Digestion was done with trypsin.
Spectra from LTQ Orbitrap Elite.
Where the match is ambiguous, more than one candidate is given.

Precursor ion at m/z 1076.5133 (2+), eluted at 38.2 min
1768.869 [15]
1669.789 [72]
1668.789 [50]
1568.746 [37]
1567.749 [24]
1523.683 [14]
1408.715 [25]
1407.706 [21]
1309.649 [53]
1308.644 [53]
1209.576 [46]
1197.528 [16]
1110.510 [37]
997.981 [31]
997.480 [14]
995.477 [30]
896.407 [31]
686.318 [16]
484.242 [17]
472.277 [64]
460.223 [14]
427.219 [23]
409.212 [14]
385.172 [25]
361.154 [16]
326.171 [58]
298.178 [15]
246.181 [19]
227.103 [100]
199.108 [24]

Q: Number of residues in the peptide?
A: 20 residues long.

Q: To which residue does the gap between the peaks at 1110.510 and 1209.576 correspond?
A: The peaks are 99.066 apart, matching valine (V) with residue mass 99.068.

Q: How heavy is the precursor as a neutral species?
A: 2151.012 Da, i.e. (m/z − 1.00728) × 2.

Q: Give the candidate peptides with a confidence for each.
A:
* GTPEVTC(cam)VVVDVGHDDPEVK (0.99)

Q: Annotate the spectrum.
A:
- 227.103: int. PE
- 1669.789: y15+i
- 472.277: y4
- 326.171: int. PEV
- 1309.649: y12+i
- 1308.644: y12
- 1668.789: y15
- 1209.576: y11
- 1568.746: y14+i
- 1110.510: y10
- 997.981: y18(2+)+i
- 896.407: y8
- 995.477: y9
- 385.172: b4
- 1408.715: y13+i
- 199.108: int. TP
- 1567.749: y14
- 427.219: int. TPEV
- 1407.706: y13
- 246.181: y2
- 484.242: b5
- 361.154: int. VTC(cam)
- 686.318: int. PEVTC(cam)V
- 460.223: int. VTC(cam)V
- 997.480: y18(2+)